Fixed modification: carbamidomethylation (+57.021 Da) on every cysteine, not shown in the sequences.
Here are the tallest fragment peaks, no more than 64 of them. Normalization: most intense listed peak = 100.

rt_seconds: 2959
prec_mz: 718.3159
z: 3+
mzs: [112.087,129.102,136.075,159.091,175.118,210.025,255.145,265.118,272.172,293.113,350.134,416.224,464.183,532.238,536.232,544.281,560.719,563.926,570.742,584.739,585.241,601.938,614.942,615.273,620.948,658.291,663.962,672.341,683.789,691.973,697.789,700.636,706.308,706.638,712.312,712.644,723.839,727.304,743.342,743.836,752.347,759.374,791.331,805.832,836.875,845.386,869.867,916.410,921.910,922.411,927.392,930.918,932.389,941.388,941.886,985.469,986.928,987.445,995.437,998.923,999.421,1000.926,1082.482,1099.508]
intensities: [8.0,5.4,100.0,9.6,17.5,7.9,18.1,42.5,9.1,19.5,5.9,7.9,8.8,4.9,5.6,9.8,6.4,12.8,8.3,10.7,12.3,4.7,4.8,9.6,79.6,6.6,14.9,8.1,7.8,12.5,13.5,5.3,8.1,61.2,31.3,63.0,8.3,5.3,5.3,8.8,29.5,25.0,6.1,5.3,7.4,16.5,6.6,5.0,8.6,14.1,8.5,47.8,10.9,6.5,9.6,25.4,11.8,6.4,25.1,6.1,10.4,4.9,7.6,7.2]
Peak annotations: no assignments
Candidates: unknown
Observed mass: 2151.926 Da

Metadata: Sample conditions: organism: Glycine max; material: soybean protein isolate; extract: alkaline extraction, acid precipitation, soluble at pH 7.2, ultrafiltration 3 kDa. Digestion protease: trypsin. Instrument and fragmentation method: Orbitrap Exploris 480, HCD.